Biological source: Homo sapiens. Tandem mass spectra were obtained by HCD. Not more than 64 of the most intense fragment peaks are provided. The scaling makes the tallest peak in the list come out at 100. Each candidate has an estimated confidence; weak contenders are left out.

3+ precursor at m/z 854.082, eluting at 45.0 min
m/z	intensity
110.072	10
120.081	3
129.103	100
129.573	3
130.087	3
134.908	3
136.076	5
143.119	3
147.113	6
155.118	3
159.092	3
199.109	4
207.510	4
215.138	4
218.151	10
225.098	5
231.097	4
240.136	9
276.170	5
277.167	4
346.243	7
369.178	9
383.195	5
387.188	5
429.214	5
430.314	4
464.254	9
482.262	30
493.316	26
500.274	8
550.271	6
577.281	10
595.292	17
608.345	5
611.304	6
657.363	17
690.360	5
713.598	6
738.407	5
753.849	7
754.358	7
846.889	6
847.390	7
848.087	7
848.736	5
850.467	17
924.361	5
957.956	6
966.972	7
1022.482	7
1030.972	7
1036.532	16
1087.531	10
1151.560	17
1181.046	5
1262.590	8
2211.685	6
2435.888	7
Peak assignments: y1 (147.113), y2 (218.151), y3 (346.243), y4 (493.316), y5 (608.345), y7 (850.467), y9 (1036.532), y10 (1151.560), y17++ (1030.972), y18++ (1087.531), b3 (387.188), b4 (500.274), y1-H2O (129.103), y1-NH3 (130.087), y11-NH3 (1262.590), y16-NH3++ (957.956), y17-NH3++ (1022.482), b3-H2O (369.178), b4-H2O (482.262), b5-H2O (611.304), b12-H2O++ (753.849), b14-H2O++ (846.889), a2 (231.097), precursor-H2O+++ (848.087), internal-SH (225.098), internal-FK (276.170), internal-IEW (429.214), imm H (110.072), imm F (120.081), imm W (159.092), b14-H2O++ iso1 (847.390)
Putative peptide: EEKIEWLESHQDADIEDFKAK
Posterior probability: 99%
Runners-up: n/a
Modifications: none
Formula: C113H170N28O40
Calculated mass: 2559.2129 Da
Intensity explained: 68%
From protein: Endoplasmic reticulum chaperone BiP (HSPA5, P11021)
Species: Homo sapiens
Order not shown by the fragments: E1-K3, E5-Q11, A13-D14, I15-E16